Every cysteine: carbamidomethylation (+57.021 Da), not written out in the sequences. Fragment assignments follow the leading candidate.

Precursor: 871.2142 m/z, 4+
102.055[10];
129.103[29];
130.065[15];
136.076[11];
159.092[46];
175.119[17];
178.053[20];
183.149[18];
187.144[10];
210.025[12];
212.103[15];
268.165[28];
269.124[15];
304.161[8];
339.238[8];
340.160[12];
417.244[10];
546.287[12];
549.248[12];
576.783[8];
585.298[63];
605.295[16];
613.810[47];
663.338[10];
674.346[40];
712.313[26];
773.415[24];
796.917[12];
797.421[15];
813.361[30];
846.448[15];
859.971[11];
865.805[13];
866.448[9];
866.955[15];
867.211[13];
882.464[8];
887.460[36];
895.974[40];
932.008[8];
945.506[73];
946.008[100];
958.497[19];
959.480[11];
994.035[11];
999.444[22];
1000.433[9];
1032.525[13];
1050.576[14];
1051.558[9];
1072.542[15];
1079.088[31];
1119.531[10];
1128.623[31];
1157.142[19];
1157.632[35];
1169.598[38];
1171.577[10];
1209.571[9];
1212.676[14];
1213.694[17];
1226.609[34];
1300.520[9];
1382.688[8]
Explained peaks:
| m/z | ion |
|---|---|
| 946.008 | b18++ M+1 |
| 945.506 | b18++ |
| 585.298 | y10++ |
| 613.810 | y11++ |
| 895.974 | b17++ |
| 674.346 | y5 |
| 1169.598 | y10 |
| 887.460 | y7 |
| 1226.609 | y11 |
| 1079.088 | b21++ |
| 1128.623 | b22++ |
| 268.165 | internal LPG |
| 773.415 | y6 |
| 1157.142 | b23++ |
| 958.497 | y8 |
| 175.119 | y1 |
| 605.295 | y11-NH3++ |
| 212.103 | internal NP |
| 866.955 | parent-NH3++++ |
| 269.124 | b3 |
| 846.448 | b16++ |
| 797.421 | y15++ M+1 |
| 1072.542 | y9 |
| 1050.576 | b20++ |
| 865.805 | b26+++ |
| 867.211 | parent-NH3++++ M+1 |
| 796.917 | y15++ |
| 546.287 | y4 |
| 340.160 | b4 |
| 994.035 | b19++ |
| 417.244 | y3 |
| 102.055 | imm. E |
| 663.338 | y12++ |
| 1209.571 | y11-NH3 |
| 1382.688 | y13 |
| 576.783 | y10-NH3++ |
| 304.161 | y2 |
Candidate: GNPASDEIKRLPGDIQVVPIGVGPNANVQELER
Chance of being right: 0.99
Formula: C150H249N45O50; Calculated mass: 3480.8325 Da; Mass error: -1.4 ppm; Backbone bonds with an ion: 19 of 32; Protein: von Willebrand factor (VWF, P04275); Location: 1609-1641; Organism: Homo sapiens

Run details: The sample comes from Homo sapiens. Experimental condition: strain: HUVEC; material: endothelial cell lysate immunoprecipitate; treatment: VEGF; time: 60 min; method: nanoLC-MS/MS Q Exactive, label-free DDA. Fragmentation method: HCD.